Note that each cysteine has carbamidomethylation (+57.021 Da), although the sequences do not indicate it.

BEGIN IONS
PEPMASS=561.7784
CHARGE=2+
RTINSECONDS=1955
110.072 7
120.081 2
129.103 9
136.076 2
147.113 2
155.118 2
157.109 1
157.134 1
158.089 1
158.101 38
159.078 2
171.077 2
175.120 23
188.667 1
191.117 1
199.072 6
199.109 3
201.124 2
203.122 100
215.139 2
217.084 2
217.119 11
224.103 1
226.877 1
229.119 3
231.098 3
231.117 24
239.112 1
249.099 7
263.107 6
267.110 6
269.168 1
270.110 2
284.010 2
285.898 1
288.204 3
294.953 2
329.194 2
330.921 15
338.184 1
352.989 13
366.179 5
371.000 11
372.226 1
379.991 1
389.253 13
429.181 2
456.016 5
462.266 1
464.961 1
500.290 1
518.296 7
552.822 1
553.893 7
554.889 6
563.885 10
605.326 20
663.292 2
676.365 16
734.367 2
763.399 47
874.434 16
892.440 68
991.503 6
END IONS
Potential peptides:
1. MVESASETIR	99%
Mods: none
Chemical formula: C45H79N13O18S
Intensity explained: 65%
Backbone bonds with an ion: 9 of 9
Protein match: Forkhead box protein P4 (FOXP4, Q8IVH2)
Location: 2-11
Organism: Homo sapiens
Measured neutral mass: 1121.542 Da
Order taken from the database: none
Assignments: {"y1-H2O": 157.109, "int SA": 159.078, "y1": 175.120, "int ES-H2O": 199.072, "int VE-CO": 201.124, "a2": 203.122, "int TI": 215.139, "int ES": 217.084, "int VE": 229.119, "int ET": 231.098, "b2": 231.117, "y2": 288.204, "y3-NH3": 372.226, "y3": 389.253, "b4-H2O": 429.181, "y4-H2O": 500.290, "y4": 518.296, "y5": 605.326, "y6": 676.365, "y7": 763.399, "y8-H2O": 874.434, "y8": 892.440, "y9": 991.503}

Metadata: Derived from Homo sapiens. The digestion used trypsin. Precursors were fragmented using HCD.